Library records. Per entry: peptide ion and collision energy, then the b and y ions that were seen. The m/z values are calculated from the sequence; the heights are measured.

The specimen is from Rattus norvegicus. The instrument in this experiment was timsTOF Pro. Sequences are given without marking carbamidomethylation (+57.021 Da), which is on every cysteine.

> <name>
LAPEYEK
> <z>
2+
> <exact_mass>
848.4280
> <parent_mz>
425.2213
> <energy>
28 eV
mz | RA | Ion
276.155 | 9038 | y2
439.219 | 6250 | y3
568.261 | 6440 | y4
574.287 | 10000 | b5
665.314 | 8076 | y5
736.351 | 6826 | y6
$$$$

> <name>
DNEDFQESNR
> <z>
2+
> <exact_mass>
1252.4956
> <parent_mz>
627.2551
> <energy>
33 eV
mz | RA | Ion
289.162 | 2646 | y2
359.120 | 5503 | b3
376.194 | 4814 | y3
474.147 | 2964 | b4
505.237 | 7988 | y4
633.295 | 10000 | y5
749.274 | 3650 | b6
780.363 | 4233 | y6
878.316 | 1217 | b7
895.390 | 2751 | y7
1024.433 | 1799 | y8
$$$$

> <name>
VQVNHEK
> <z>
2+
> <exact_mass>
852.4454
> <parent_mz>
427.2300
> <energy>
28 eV
mz | RA | Ion
228.134 | 4866 | b2
276.155 | 8335 | y2
327.203 | 3667 | b3
413.214 | 10000 | y3
527.257 | 9668 | y4
578.305 | 2200 | b5
626.326 | 7134 | y5
754.384 | 2200 | y6
$$$$

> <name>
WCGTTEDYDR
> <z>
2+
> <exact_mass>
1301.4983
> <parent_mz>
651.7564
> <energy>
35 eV
mz | RA | Ion
453.209 | 8901 | y3
568.236 | 7363 | y4
697.279 | 10000 | y5
798.326 | 6484 | y6
899.374 | 5493 | y7
956.396 | 5166 | y8
1116.426 | 2747 | y9
$$$$

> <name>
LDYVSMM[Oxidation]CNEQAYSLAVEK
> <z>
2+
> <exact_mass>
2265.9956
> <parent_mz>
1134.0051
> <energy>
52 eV
mz | RA | Ion
229.118 | 10000 | b2
276.155 | 5889 | y2
375.224 | 5215 | y3
392.182 | 8955 | b3
446.261 | 3621 | y4
491.250 | 2944 | b4
559.345 | 5337 | y5
578.282 | 3557 | b5
646.377 | 2639 | y6
709.323 | 3865 | b6
809.440 | 2454 | y7
1008.536 | 2208 | y9
1016.389 | 1166 | b8
1621.633 | 2700 | b13
$$$$

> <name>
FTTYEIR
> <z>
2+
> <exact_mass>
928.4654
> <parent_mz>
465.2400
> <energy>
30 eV
mz | RA | Ion
249.123 | 2269 | b2
288.203 | 3149 | y2
417.246 | 1388 | y3
580.309 | 4539 | y4
681.357 | 10000 | y5
782.404 | 5024 | y6
$$$$

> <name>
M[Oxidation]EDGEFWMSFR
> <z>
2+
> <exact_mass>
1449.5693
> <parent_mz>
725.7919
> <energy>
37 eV
mz | RA | Ion
392.112 | 8613 | b3
409.219 | 7822 | y3
540.260 | 10000 | y4
578.176 | 4951 | b5
726.339 | 5444 | y5
873.408 | 7622 | y6
1002.450 | 5645 | y7
1059.472 | 5840 | y8
1174.499 | 1188 | y9
1303.541 | 6040 | y10
$$$$

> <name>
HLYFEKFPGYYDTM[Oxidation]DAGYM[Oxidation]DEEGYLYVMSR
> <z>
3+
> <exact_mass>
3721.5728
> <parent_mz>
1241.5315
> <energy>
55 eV
mz | RA | Ion
262.151 | 10000 | y2
393.191 | 7607 | y3
492.260 | 4456 | y4
655.323 | 7065 | y5
690.325 | 2391 | b5
965.488 | 6631 | b7
988.492 | 4238 | y8
1534.636 | 4021 | b25++
$$$$

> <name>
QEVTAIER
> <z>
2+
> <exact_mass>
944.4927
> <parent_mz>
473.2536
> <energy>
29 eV
mz | RA | Ion
258.108 | 3816 | b2
304.162 | 2000 | y2
357.177 | 2369 | b3
417.246 | 585 | y3
458.225 | 1384 | b4
488.283 | 4277 | y4
589.330 | 10000 | y5
688.399 | 2739 | y6
817.441 | 1293 | y7
$$$$

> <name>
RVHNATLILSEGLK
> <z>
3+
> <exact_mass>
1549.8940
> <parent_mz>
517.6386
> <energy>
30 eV
mz | RA | Ion
254.143 | 10000 | b4++
260.197 | 3208 | y2
317.218 | 3774 | y3
340.185 | 6729 | b6++
380.234 | 6982 | y7++
393.236 | 4150 | b3
446.261 | 4780 | y4
507.279 | 6226 | b4
533.293 | 6040 | y5
578.316 | 1447 | b5
646.377 | 7231 | y6
679.363 | 4780 | b6
697.904 | 566 | y13++
759.461 | 6162 | y7
792.448 | 4717 | b7
872.545 | 4214 | y8
905.532 | 3020 | b8
973.593 | 1447 | y9
$$$$

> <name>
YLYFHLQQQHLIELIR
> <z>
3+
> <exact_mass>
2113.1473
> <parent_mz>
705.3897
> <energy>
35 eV
mz | RA | Ion
440.218 | 3577 | b3
447.282 | 5474 | y7++
530.330 | 5107 | y4
587.286 | 3650 | b4
639.370 | 6567 | y10++
643.414 | 3284 | y5
679.836 | 4600 | b10++
695.912 | 6133 | y11++
724.345 | 1752 | b5
736.378 | 10000 | b11++
756.498 | 5034 | y6
764.441 | 9854 | y12++
837.429 | 4744 | b6
837.976 | 5034 | y13++
857.441 | 3796 | b13++
893.557 | 4307 | y7
919.507 | 5913 | y14++
970.525 | 5693 | b15++
1021.615 | 3213 | y8
$$$$

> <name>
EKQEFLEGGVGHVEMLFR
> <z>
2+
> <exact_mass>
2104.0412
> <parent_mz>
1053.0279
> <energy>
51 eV
mz | RA | Ion
695.354 | 2585 | y5
904.441 | 4382 | b7
988.503 | 6743 | y8
1018.484 | 10000 | b9
1117.552 | 6182 | b10
1201.615 | 5283 | y11
1311.633 | 6743 | b12
1330.657 | 3147 | y12
1443.741 | 1349 | y13
$$$$

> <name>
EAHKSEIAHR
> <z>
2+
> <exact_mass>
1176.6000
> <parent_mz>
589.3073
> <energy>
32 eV
mz | RA | Ion
312.178 | 2000 | y2
338.146 | 6416 | b3
383.215 | 1609 | y3
466.241 | 3057 | b4
496.299 | 1655 | y4
553.273 | 2069 | b5
625.342 | 1310 | y5
682.315 | 1517 | b6
712.374 | 3311 | y6
795.400 | 851 | b7
840.469 | 10000 | y7
866.437 | 1356 | b8
977.528 | 735 | y8
1003.496 | 2000 | b9
1048.565 | 897 | y9
$$$$

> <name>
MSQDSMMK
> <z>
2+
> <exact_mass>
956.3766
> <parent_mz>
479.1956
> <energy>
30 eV
mz | RA | Ion
219.080 | 3679 | b2
278.153 | 2081 | y2
409.194 | 4832 | y3
462.165 | 2194 | b4
496.226 | 2305 | y4
549.197 | 2379 | b5
611.253 | 4126 | y5
680.238 | 1301 | b6
739.311 | 4685 | y6
811.278 | 1263 | b7
826.343 | 10000 | y7
$$$$